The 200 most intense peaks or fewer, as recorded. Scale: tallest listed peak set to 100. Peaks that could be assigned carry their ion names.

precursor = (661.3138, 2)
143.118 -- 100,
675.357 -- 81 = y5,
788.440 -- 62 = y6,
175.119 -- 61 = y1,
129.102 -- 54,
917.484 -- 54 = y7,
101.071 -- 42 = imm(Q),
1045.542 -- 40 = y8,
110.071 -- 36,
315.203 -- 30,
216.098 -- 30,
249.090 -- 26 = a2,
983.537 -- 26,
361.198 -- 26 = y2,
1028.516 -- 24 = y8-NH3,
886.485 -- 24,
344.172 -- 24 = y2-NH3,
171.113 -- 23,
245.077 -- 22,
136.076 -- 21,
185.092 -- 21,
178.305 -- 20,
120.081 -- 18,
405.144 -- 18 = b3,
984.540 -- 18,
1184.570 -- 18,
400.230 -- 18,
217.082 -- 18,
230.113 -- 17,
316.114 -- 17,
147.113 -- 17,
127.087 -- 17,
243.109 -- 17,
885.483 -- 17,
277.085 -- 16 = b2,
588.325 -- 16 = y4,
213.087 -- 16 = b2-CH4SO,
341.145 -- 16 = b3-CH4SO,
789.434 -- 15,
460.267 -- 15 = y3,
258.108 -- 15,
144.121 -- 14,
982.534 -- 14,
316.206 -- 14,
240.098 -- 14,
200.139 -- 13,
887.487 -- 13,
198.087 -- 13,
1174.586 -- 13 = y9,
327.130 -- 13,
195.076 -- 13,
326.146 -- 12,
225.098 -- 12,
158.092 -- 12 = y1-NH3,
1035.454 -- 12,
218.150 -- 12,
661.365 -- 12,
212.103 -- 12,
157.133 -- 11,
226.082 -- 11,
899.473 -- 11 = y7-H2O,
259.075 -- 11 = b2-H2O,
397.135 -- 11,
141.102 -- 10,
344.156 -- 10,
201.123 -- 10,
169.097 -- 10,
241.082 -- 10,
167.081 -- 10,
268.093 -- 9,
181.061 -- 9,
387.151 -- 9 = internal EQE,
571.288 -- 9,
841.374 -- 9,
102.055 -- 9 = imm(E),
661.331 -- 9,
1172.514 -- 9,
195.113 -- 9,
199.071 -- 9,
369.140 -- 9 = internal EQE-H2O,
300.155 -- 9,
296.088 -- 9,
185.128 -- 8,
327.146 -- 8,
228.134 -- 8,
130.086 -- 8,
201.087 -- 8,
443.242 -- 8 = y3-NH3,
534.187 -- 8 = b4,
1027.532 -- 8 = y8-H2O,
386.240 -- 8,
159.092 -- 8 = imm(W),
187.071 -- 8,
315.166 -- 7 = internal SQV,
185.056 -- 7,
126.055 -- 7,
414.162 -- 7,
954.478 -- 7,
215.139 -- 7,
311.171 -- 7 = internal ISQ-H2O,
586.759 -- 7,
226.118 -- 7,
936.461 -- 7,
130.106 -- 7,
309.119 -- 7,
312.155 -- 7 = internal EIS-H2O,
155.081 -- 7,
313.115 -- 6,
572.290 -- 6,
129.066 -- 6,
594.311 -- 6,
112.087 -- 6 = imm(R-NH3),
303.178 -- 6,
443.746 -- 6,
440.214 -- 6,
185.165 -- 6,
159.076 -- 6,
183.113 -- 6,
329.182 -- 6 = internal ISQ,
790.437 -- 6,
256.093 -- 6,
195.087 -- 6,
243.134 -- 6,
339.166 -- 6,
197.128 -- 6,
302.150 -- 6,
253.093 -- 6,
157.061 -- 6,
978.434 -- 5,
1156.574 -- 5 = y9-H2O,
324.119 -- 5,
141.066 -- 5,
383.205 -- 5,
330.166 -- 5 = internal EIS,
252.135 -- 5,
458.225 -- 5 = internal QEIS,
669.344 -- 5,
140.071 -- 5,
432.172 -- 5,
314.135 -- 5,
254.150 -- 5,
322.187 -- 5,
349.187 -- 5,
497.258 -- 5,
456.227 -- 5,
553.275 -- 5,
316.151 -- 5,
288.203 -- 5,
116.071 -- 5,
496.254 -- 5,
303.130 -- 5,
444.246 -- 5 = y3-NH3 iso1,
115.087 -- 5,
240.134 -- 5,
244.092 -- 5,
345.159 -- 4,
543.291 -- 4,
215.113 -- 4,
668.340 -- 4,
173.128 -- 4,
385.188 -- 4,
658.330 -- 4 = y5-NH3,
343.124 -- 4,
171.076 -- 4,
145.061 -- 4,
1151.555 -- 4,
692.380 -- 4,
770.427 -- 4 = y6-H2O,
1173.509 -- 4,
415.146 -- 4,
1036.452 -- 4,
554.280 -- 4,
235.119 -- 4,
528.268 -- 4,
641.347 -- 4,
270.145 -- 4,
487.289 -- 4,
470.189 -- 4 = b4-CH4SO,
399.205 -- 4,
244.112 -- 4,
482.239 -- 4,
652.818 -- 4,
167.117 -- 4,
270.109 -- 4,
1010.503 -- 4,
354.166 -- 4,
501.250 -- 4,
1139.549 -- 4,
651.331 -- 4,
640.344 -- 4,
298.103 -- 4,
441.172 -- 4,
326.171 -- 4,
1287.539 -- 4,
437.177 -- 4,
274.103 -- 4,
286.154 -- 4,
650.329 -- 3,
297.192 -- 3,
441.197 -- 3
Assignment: M[Oxidation]EQEISQVWR [almost certain]
Calculated mass: 1320.6132 Da
Precursor error: -0.1 ppm
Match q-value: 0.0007
Protein's organism: Scylla paramamosain
Precursor neutral mass: 1320.613 Da
Residues the ladder does not order: none

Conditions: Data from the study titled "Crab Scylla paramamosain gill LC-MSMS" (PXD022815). Origin (species): Scylla paramamosain. Peptides were generated by digestion with trypsin. Mass spectrometer Orbitrap Fusion Lumos, fragmentation HCD.